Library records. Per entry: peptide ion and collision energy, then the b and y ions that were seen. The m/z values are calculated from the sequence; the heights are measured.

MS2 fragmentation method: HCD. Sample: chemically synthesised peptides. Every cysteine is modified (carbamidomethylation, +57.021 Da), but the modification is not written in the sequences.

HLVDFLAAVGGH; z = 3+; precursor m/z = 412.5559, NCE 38
156.077; 1000 (y1) | 213.098; 300 (y2) | 251.150; 530 (b2)
270.120; 650 (y3) | 350.219; 100 (b3) | 369.188; 260 (y4)
440.225; 130 (y5) | 465.246; 450 (b4) | 511.262; 90 (y6)
612.314; 260 (b5) | 725.398; 40 (b6)

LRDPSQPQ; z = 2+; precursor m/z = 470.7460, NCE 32
147.076; 260 (y1) | 244.129; 1000 (y2) | 270.192; 50 (b2)
385.219; 120 (b3) | 569.304; 120 (b5) | 697.363; 700 (b6)

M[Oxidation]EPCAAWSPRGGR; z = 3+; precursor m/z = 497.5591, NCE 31
175.119; 30 (y1) | 277.085; 60 (b2) | 289.162; 10 (y3)
315.178; 20 (y6 2+) | 408.217; 30 (y7 2+) | 443.736; 70 (y8 2+)
479.254; 150 (y9 2+) | 559.270; 180 (y10 2+) | 607.796; 1000 (y11 2+)
629.348; 20 (y6) | 672.317; 40 (y12 2+)

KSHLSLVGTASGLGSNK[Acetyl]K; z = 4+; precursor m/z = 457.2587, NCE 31
147.113; 100 (y1) | 216.134; 10 (b2) | 259.650; 50 (y4 2+)
277.158; 20 (b5 2+) | 288.161; 40 (y5 2+) | 317.218; 160 (y2)
333.700; 20 (b6 2+) | 344.703; 20 (y6 2+) | 353.193; 10 (b3)
383.235; 60 (b7 2+) | 411.745; 40 (b8 2+) | 431.261; 150 (y3)
462.269; 200 (b9 2+) | 497.788; 80 (b10 2+) | 518.293; 190 (y4)
541.304; 20 (b11 2+) | 553.309; 10 (b5) | 569.814; 70 (b12 2+)
575.315; 1000 (y5) | 666.393; 70 (b6) | 688.399; 70 (y6)
745.420; 80 (y7) | 765.462; 90 (b7) | 822.483; 60 (b8)
832.452; 20 (y8) | 923.531; 50 (b9)

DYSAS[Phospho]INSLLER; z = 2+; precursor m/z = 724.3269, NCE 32
175.119; 200 (y1) | 279.098; 420 (b2) | 304.162; 160 (y2)
366.130; 190 (b3) | 417.246; 320 (y3) | 530.330; 150 (y4)
617.362; 330 (y5) | 731.405; 1000 (y6) | 844.489; 240 (y7)
1011.487; 170 (y8) | 1082.524; 50 (y9) | 1169.556; 80 (y10)

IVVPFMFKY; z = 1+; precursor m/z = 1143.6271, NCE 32
213.160; 310 (b2) | 310.176; 230 (y2) | 312.228; 130 (b3)
409.281; 50 (b4) | 457.245; 170 (y3) | 556.349; 60 (b5)
588.285; 200 (y4) | 687.390; 110 (b6) | 832.406; 1000 (y6)
834.458; 50 (b7) | 931.475; 180 (y7)

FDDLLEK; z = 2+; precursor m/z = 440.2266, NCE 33
147.113; 480 (y1) | 263.103; 160 (b2) | 276.155; 550 (y2)
378.130; 290 (b3) | 389.239; 420 (y3) | 491.214; 40 (b4)
502.324; 290 (y4) | 617.350; 590 (y5) | 732.377; 1000 (y6)

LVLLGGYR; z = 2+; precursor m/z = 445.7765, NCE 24
213.160; 430 (b2) | 326.244; 190 (b3) | 339.700; 60 (y6 2+)
395.204; 30 (y3) | 439.328; 20 (b4) | 452.225; 490 (y4)
565.309; 390 (y5) | 678.393; 1000 (y6) | 777.462; 70 (y7)

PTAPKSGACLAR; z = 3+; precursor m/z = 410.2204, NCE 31
175.119; 130 (y1) | 199.108; 200 (b2) | 246.156; 90 (y2)
260.139; 30 (y4 2+) | 270.145; 50 (b3) | 291.666; 10 (b6 2+)
359.240; 120 (y3) | 367.198; 10 (b4) | 431.732; 260 (y8 2+)
480.258; 1000 (y9 2+) | 515.777; 210 (y10 2+) | 519.271; 200 (y4)
566.301; 190 (y11 2+) | 590.308; 80 (y5) | 647.329; 260 (y6)
734.361; 730 (y7) | 862.456; 150 (y8) | 959.509; 120 (y9)

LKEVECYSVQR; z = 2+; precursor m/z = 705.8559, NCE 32
175.119; 90 (y1) | 242.186; 260 (b2) | 303.178; 50 (y2)
371.229; 270 (b3) | 402.246; 40 (y3) | 470.297; 50 (b4)
489.278; 120 (y4) | 599.340; 30 (b5) | 649.314; 370 (y10 2+)
652.341; 130 (y5) | 759.371; 10 (b6) | 812.372; 350 (y6)
941.415; 560 (y7) | 1009.466; 20 (b8) | 1040.483; 540 (y8)
1108.534; 10 (b9) | 1169.526; 1000 (y9) | 1297.620; 20 (y10)

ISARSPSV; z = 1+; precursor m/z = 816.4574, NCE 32
201.123; 90 (b2) | 205.118; 90 (y2) | 302.171; 610 (y3)
389.203; 370 (y4) | 428.262; 1000 (b4) | 515.294; 650 (b5)
545.304; 70 (y5) | 616.341; 100 (y6) | 699.378; 170 (b7)

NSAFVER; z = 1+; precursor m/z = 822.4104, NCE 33
175.119; 1000 (y1) | 202.082; 450 (b2) | 273.119; 760 (b3)
304.162; 100 (y2) | 403.230; 110 (y3) | 420.188; 660 (b4)
519.256; 150 (b5) | 621.336; 90 (y5) | 648.299; 60 (b6)